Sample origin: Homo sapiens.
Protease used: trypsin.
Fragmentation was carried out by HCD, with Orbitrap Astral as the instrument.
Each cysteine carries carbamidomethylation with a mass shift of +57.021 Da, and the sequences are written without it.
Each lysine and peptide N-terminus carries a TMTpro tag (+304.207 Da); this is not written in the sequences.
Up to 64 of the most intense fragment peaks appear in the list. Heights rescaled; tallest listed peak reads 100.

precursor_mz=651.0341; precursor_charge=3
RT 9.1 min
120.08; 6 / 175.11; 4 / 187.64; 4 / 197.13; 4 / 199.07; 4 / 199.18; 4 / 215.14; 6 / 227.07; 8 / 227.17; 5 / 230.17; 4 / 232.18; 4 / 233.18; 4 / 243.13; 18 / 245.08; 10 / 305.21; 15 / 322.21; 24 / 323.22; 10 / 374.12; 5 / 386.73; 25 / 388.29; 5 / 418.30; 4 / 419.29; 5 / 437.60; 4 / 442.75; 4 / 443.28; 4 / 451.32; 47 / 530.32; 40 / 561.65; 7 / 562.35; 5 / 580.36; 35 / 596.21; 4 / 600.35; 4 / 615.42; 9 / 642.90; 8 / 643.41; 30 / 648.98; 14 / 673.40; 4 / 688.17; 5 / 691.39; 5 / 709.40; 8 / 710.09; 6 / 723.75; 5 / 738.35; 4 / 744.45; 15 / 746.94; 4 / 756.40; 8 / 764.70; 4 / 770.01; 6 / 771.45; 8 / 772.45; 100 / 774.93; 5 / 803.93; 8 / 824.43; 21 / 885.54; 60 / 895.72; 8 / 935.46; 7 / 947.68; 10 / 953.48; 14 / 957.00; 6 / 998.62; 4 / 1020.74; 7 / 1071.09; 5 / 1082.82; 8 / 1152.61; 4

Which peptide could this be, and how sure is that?
1. PQLELIEDEEK	confident

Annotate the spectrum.
772.45 b4+
885.54 b5+
451.32 y1+
530.32 b2+
580.36 y2+
643.41 b3+
824.43 y4+
243.13 internal-LE
744.45 a4+
305.21 intact tag
953.48 y5+
245.08 internal-ED
615.42 a3+
709.40 y3+
227.07 internal-ED-H2O
935.46 y5-H2O+
215.14 internal-LE-CO
227.17 internal-LI
562.35 y2-H2O+
691.39 y3-H2O+
199.18 internal-LI-CO
998.62 b6+

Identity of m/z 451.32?
That peak, m/z 451.32, is y1+: the last residue (K), charge 1+.

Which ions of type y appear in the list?
y1, y2, y3, y4 and y5.